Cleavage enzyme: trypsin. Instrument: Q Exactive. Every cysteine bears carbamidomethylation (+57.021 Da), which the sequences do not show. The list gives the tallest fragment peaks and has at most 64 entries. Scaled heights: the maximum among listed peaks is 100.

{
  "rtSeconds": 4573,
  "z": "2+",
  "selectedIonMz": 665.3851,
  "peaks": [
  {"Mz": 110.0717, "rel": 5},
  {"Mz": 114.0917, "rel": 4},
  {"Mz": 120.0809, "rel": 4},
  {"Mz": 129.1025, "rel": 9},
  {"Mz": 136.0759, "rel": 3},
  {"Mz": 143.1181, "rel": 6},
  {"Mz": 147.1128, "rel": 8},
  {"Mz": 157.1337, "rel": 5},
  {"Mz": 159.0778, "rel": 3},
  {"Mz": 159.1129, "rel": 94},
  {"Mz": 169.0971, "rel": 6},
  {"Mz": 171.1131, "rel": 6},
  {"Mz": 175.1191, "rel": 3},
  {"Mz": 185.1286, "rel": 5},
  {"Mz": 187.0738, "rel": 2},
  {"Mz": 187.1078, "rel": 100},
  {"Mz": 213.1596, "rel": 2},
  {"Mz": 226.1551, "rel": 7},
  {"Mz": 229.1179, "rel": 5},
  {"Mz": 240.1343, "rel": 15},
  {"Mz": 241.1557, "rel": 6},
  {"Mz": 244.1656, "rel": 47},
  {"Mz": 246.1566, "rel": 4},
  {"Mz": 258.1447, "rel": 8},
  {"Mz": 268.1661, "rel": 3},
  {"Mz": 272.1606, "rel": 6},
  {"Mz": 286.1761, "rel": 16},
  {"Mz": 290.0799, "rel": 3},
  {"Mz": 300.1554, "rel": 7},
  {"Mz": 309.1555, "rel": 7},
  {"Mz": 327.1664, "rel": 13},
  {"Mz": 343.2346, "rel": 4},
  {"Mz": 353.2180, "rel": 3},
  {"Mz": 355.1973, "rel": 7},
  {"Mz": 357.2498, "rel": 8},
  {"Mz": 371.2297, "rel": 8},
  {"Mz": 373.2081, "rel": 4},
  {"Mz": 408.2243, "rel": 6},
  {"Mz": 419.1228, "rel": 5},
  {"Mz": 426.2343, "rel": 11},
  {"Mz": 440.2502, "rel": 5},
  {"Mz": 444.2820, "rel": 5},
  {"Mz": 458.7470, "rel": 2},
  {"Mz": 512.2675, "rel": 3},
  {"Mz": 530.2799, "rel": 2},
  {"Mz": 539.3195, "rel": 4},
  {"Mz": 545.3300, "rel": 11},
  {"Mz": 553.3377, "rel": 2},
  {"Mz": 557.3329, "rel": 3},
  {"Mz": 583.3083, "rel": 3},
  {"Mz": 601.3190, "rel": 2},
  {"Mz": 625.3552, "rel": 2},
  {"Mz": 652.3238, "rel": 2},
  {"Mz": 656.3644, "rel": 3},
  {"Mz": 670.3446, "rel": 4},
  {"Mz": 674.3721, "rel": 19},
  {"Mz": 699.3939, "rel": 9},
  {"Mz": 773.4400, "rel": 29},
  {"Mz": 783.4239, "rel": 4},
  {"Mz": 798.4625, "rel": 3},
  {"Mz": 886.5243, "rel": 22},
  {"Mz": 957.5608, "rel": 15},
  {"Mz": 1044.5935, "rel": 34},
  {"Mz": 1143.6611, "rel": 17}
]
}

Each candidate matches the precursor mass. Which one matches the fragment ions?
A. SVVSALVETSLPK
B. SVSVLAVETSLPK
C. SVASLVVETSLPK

Candidate A: SVVSALVETSLPK.

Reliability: high, 99%
Peak annotations:
b2	187.1078
a2	159.1129
y2	244.1656
y10	1044.5935
y7	773.4400
y8	886.5243
y6	674.3721
y11	1143.6611
b3	286.1761
int. VSA-H2O	240.1343
y9	957.5608
b5-H2O	426.2343
y5	545.3300
y1-H2O	129.1025
y3	357.2498
int. VSAL	371.2297
y1	147.1128
int. VSA	258.1447
y2-H2O	226.1551
b4-H2O	355.1973
int. SAL	272.1606
b2-H2O	169.0971
int. VE	229.1179
int. AL-CO	157.1337
int. AL	185.1286
y4	444.2820
b6-H2O	539.3195
b4	373.2081
b6	557.3329
y6-H2O	656.3644
b3-H2O	268.1661
int. SA	159.0778
int. LV	213.1596